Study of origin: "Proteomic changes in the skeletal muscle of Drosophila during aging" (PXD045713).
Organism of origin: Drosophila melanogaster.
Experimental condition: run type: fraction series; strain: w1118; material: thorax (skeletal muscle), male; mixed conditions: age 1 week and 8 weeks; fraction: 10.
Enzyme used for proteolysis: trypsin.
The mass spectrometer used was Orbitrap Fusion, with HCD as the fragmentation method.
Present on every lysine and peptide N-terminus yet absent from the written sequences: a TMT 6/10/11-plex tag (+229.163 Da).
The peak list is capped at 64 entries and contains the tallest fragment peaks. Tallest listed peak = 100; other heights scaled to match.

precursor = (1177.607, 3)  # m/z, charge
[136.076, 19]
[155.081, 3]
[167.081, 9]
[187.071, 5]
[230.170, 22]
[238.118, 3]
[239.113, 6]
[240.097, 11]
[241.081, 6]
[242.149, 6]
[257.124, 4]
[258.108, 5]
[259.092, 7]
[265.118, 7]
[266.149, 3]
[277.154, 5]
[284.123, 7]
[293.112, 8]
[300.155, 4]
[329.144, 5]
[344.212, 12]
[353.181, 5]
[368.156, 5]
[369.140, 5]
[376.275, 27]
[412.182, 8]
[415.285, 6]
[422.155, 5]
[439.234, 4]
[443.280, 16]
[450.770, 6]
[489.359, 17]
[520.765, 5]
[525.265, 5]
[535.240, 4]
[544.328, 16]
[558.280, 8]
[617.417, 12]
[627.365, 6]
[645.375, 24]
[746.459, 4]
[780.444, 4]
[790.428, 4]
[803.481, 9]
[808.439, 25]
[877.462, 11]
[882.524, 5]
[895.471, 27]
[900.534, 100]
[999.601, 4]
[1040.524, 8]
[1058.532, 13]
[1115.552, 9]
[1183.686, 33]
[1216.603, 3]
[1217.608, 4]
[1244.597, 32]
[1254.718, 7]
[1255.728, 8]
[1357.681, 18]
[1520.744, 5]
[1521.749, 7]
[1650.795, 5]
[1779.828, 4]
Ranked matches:
1. NVTTYSYGELYEELQQEAPSVPGEQLK (firm)
Modified residues: only the fixed ones; Calculated monoisotopic mass: 3529.7870 Da; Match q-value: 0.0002; Protein match: von Willebrand factor A domain-containing protein 8 (c12.2, M9PHH0); Measured neutral mass: 3529.799 Da; Residues the ladder does not order: E12-E17, P19-S20
Interpreted peaks: 136.076 imm. Y | 155.081 int PG | 187.071 int GE | 230.170 cleaved tag | 240.097 int QE-18 | 241.081 int EE-18 | 242.149 int LQ | 257.124 int QQ | 258.108 int QE | 259.092 int EE | 265.118 int TY | 277.154 int LY | 284.123 int PGE | 293.112 int YE | 300.155 int GEL | 329.144 int QEA | 344.212 b_1 | 376.275 y_1 | 412.182 int PGEQ | 415.285 a_2 | 422.155 int YEE | 443.280 b_2 | 450.770 y_6^2 | 489.359 y_2 | 525.265 int PGEQL | 535.240 int ELYE | 544.328 b_3 | 617.417 y_3 | 627.365 b_4-18 | 645.375 b_4 | 746.459 y_4 | 780.444 a_5 | 790.428 b_5-18 | 803.481 y_5 | 808.439 b_5 | 877.462 b_6-18 | 882.524 y_6-18 | 895.471 b_6 | 900.534 y_6 | 999.601 y_7 | 1040.524 b_7-18 | 1058.532 b_7 | 1115.552 b_8 | 1183.686 y_9 | 1216.603 a_9 | 1217.608 a_9+i | 1244.597 b_9 | 1254.718 y_10 | 1255.728 y_10+i | 1357.681 b_10 | 1520.744 b_11 | 1521.749 b_11+i